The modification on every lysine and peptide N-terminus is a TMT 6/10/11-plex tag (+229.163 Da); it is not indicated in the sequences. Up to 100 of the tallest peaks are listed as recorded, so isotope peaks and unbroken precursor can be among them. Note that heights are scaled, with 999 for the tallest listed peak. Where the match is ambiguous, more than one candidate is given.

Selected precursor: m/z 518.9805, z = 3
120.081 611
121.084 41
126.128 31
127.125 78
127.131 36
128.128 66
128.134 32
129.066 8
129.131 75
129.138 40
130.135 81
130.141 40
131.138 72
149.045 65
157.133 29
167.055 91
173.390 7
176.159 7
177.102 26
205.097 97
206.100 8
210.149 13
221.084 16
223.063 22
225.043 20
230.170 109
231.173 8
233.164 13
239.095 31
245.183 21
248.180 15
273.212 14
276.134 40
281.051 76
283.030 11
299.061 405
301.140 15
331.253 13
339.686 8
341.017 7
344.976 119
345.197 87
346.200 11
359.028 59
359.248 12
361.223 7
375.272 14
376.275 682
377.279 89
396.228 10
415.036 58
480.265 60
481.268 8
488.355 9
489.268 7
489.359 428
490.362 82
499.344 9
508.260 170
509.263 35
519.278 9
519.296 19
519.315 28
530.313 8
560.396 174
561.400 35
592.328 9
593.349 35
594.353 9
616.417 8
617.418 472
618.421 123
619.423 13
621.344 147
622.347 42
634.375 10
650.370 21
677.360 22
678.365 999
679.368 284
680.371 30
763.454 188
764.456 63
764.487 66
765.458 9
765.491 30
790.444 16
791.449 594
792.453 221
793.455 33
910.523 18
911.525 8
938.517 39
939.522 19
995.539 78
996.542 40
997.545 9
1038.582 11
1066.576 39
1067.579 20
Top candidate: DYLGLFGAIK
Confidence: 99%
Modifications: only the fixed ones
Molecular formula: C69[13C]8H121N13[15N]2O18
Theoretical neutral mass: 1553.9223 Da
Mass error: -1.7 ppm
Cleavages seen: 9 of 9
Organism: Drosophila melanogaster
Measured neutral mass: 1553.920 Da
Order not shown by the fragments: none
Annotated peaks: b4 (678.365), y1 (376.275), F immonium (120.081), b5 (791.449), y4 (617.418), y2 (489.359), b4 isotope (679.368), b5 isotope (792.453), a5 (763.454), y3 (560.396), b2 (508.260), b3 (621.344), y4 isotope (618.421), cleaved tag (230.170), internal-FG (205.097), y1 isotope (377.279), b1 (345.197), y2 isotope (490.362), reporter ion (130.135), b7 (995.539), reporter ion (127.125), reporter ion (129.131), reporter ion (131.138), reporter ion (128.128), y5 (764.487), a5 isotope (764.456), a2 (480.265), b3 isotope (622.347), F immonium isotope (121.084), b7 isotope (996.542), reporter ion (130.141), internal-FGA (276.134), reporter ion (129.138), b8 (1066.576), b6 (938.517), reporter ion (127.131), y3 isotope (561.400), a3 (593.349), b2 isotope (509.263), b5 2nd isotope (793.455), reporter ion (128.134), reporter ion (126.128), b4 2nd isotope (680.371), y5 isotope (765.491), internal-FG-CO (177.102), y2^2 (245.183), a4 (650.370), b8 isotope (1067.579), b6 isotope (939.522), a6 (910.523), y4 2nd isotope (619.423), y1-NH3 (359.248), b1 isotope (346.200), a8 (1038.582), b7 2nd isotope (997.545), a5 2nd isotope (765.458), a3 isotope (594.353), cleaved tag isotope (231.173), internal-FG isotope (206.100), a6 isotope (911.525), a2 isotope (481.268), internal-GA (129.066)

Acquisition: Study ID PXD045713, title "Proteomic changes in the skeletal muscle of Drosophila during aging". The biological source of the sample is Drosophila melanogaster. Experimental condition: run type: fraction series; strain: w1118; material: thorax (skeletal muscle), male; mixed conditions: age 1 week and 8 weeks; fraction: 14. The digestion used trypsin. Instrument = Orbitrap Fusion; fragmentation = HCD.